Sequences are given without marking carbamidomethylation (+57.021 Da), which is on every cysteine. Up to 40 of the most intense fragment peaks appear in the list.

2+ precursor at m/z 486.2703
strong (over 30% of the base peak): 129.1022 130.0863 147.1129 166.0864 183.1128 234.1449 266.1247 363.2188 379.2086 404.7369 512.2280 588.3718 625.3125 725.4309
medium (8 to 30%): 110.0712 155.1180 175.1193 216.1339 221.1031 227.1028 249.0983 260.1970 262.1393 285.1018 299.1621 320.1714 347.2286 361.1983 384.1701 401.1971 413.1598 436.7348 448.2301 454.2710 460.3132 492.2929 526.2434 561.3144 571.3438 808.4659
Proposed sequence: VM[Oxidation]HQIISK
Confidence in the match: near certain, 99%
Mods: oxidation on M2
Monoisotopic mass: 970.5270 Da
Share of listed intensity explained: 80%
Backbone bonds with an ion: 7 of 7
Residues whose order the peaks leave open: none
Fragment ions: 147.1129 y1, 234.1449 y2, 347.2286 y3, 460.3132 y4, 588.3718 y5, 725.4309 y6, 363.2188 y6²⁺, 436.7348 y7²⁺, 384.1701 b3, 512.2280 b4, 625.3125 b5, 129.1022 y1-H2O, 130.0863 y1-NH3, 216.1339 y2-H2O, 571.3438 y5-NH3, 808.4659 y7-CH4SO, 404.7369 y7-CH4SO²⁺, 183.1128 b2-CH4SO, 320.1714 b3-CH4SO, 448.2301 b4-CH4SO, 561.3144 b5-CH4SO, 454.2710 parent-CH4SO²⁺, 266.1247 int. HQ, 285.1018 int. M[Oxidation]H, 379.2086 int. HQI, 413.1598 int. M[Oxidation]HQ, 492.2929 int. HQII, 526.2434 int. M[Oxidation]HQI, 110.0712 Imm-H

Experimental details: The material is from Homo sapiens. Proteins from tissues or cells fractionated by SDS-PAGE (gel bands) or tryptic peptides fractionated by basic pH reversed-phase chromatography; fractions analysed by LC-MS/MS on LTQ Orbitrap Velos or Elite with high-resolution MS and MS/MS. Protease used: trypsin. MS/MS fragmentation: HCD.